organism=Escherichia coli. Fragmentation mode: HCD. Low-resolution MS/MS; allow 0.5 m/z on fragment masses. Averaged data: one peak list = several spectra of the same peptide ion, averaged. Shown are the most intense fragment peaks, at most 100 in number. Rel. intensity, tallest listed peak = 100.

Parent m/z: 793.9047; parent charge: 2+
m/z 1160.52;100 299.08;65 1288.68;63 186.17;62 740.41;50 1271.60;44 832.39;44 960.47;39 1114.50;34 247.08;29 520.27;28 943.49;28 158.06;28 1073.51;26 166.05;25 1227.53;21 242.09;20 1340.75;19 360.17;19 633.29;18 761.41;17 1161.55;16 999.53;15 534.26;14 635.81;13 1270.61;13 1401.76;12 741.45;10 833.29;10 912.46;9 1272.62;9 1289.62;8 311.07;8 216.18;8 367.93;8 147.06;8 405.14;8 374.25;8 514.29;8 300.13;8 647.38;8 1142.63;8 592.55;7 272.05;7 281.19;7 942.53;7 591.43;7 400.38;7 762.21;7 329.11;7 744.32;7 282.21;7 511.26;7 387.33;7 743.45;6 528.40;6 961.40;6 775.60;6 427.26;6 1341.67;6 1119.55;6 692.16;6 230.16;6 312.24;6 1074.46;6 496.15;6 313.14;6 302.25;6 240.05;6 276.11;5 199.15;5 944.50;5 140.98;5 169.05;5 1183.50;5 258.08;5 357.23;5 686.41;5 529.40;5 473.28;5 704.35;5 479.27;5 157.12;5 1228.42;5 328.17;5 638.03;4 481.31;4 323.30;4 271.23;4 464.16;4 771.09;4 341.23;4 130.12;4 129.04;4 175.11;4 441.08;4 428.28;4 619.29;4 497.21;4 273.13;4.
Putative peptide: NAIQSLQAQIDEEK
ID confidence: secure, 99%
PTMs: none; Chemical formula: C66H111N19O26; Theoretical neutral mass: 1585.7948 Da; Matched intensity: 58%; Bond coverage: 12 of 13
Identified fragments: 147.06 is y1, 276.11 is y2, 405.14 is y3, 520.27 is y4, 633.29 is y5, 761.41 is y6, 832.39 is y7, 960.47 is y8, 1073.51 is y9, 1160.52 is y10, 1288.68 is y11, 1401.76 is y12, 186.17 is b2, 299.08 is b3, 427.26 is b4, 514.29 is b5, 129.04 is y1-H2O, 130.12 is y1-NH3, 258.08 is y2-H2O, 743.45 is y6-H2O, 744.32 is y6-NH3, 942.53 is y8-H2O, 943.49 is y8-NH3, 1142.63 is y10-H2O, 1270.61 is y11-H2O, 1271.60 is y11-NH3, 635.81 is y11-H2O++, 169.05 is b2-NH3, 281.19 is b3-H2O, 158.06 is a2, 271.23 is a3, 762.21 is y6 isotope, 833.29 is y7 isotope, 944.50 is y8-NH3 isotope, 961.40 is y8 isotope, 1074.46 is y9 isotope, 1161.55 is y10 isotope, 1272.62 is y11-NH3 isotope, 1289.62 is y11 isotope